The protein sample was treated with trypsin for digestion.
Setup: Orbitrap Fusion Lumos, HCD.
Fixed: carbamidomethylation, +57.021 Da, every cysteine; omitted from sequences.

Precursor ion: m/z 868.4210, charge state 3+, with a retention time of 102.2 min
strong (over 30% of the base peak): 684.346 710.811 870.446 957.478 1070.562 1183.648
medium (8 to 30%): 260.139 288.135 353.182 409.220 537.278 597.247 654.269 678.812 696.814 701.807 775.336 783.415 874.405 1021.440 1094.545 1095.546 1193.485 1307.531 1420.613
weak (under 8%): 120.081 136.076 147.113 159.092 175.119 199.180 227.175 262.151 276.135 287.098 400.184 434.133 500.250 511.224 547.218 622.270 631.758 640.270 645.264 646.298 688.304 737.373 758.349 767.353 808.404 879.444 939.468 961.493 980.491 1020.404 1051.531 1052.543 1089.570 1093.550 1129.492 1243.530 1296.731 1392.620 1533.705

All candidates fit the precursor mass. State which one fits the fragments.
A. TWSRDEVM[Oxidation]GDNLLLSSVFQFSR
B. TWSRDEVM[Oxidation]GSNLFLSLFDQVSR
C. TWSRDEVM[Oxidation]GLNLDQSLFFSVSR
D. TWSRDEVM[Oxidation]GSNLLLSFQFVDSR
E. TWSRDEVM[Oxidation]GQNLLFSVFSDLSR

A

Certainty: 99%
Annotated peaks: [(957.478, "y8+"), (1070.562, "y9+"), (710.811, "b12++"), (684.346, "y5+"), (1183.648, "y10+"), (870.446, "y7+"), (654.269, "b11++"), (783.415, "y6+"), (874.405, "b7+"), (1021.440, "b8+"), (1307.531, "b11+"), (1420.613, "b12+"), (775.336, "b6+"), (537.278, "y4+"), (701.807, "b12-H2O++"), (409.220, "y3+"), (597.247, "b10++"), (260.139, "a2+"), (288.135, "b2+"), (1193.485, "b10+"), (1052.543, "y9-H2O+"), (175.119, "y1+"), (1533.705, "b13+"), (159.092, "immonium W"), (120.081, "immonium F"), (262.151, "y2+"), (434.133, "int(M[Oxidation]GDN)"), (645.264, "b11-H2O++"), (767.353, "b13++"), (287.098, "int(GDN)"), (758.349, "b13-H2O++"), (199.180, "int(LL-CO)"), (276.135, "int(FQ)"), (646.298, "b5+"), (511.224, "b8++"), (1296.731, "y11+"), (1392.620, "a12+"), (939.468, "y8-H2O+"), (400.184, "int(GDNL)"), (1243.530, "b11-CH4SO+"), (1129.492, "b10-CH4SO+"), (227.175, "int(LL)")]